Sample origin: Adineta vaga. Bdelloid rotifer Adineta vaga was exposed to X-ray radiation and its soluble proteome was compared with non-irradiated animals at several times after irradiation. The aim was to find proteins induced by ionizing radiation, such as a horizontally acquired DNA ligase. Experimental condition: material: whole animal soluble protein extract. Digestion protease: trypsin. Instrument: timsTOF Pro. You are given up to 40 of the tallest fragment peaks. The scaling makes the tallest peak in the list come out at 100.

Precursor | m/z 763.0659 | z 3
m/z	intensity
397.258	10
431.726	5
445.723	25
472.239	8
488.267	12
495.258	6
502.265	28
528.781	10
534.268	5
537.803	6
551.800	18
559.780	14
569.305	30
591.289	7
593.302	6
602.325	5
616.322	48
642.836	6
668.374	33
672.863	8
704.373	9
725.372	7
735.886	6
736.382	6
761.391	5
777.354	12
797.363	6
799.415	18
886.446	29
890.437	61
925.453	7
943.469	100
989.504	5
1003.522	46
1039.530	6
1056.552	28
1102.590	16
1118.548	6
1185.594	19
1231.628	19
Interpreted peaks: 397.258 y3; 569.305 y5; 668.374 y6; 799.415 y7; 886.446 y8; 943.469 y9; 472.239 y9++; 1056.552 y10; 528.781 y10++; 1185.594 y11; 593.302 y11++; 642.836 y12++; 725.372 y21+++; 534.268 b5; 591.289 b6; 704.373 b7; 761.391 b8; 890.437 b9; 445.723 b9++; 1003.522 b10; 502.265 b10++; 1102.590 b11; 551.800 b11++; 1231.628 b12; 616.322 b12++; 672.863 b13++; 495.258 y4-NH3; 925.453 y9-H2O; 1039.530 y10-NH3; 735.886 b15-H2O++; 736.382 b15-H2O++ iso1
Call: IPGHEGIGEIVELGSMVGN[Deamidated]HLK, strong, 95%
Matched intensity: 90%
Precursor neutral mass: 2286.176 Da